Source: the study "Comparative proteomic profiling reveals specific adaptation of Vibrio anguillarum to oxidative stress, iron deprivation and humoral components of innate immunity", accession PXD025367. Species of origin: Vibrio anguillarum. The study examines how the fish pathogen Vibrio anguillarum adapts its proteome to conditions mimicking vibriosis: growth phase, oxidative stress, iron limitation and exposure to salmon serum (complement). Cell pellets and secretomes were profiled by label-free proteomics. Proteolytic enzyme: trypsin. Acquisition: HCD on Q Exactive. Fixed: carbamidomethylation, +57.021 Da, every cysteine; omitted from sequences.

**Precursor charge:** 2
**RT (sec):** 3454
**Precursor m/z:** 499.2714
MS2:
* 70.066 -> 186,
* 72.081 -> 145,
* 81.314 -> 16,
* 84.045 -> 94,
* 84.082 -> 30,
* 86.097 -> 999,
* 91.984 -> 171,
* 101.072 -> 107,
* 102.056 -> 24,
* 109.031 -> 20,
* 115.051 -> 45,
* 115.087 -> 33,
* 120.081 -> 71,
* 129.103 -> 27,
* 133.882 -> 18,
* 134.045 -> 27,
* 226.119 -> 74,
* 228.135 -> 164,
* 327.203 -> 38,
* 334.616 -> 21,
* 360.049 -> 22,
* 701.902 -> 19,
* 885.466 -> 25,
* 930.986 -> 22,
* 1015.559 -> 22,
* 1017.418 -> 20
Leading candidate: unassigned